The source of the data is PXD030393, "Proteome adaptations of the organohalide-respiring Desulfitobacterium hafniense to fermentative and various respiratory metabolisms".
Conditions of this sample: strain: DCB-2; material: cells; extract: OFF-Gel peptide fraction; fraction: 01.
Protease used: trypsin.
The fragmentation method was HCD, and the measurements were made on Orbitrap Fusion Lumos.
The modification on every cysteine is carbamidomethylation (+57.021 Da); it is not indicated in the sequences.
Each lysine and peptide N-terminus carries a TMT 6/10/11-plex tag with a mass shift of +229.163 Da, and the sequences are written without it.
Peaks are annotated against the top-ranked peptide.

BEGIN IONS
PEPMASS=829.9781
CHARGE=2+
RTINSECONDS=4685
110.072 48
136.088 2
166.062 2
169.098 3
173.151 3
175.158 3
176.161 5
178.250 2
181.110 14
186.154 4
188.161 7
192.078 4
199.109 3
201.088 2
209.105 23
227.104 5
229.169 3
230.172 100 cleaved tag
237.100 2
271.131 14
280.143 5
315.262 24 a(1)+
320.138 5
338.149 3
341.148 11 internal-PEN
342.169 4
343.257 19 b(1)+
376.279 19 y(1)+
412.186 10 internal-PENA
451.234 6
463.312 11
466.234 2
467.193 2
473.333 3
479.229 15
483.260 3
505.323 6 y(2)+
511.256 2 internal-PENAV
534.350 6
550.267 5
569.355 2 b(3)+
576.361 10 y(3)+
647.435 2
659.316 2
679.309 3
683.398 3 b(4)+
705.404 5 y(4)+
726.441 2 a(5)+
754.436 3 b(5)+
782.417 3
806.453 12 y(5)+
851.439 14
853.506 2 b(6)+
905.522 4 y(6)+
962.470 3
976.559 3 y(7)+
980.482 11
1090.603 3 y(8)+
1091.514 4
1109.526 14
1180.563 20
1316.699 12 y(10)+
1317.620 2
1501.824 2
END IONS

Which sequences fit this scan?
IPENAVTEAEK
Match confidence: confident

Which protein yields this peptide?
Threonylcarbamoyladenosine tRNA methylthiotransferase MtaB (Dhaf_4295, B8FUN0), residues 181 to 191.

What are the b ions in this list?
b1, b3, b4, b5 and b6.

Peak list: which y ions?
y1, y2, y3, y4, y5, y6, y7, y8 and y10.

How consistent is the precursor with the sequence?
The calculated m/z equals 829.9719; accordingly, the error equals +7.5 ppm.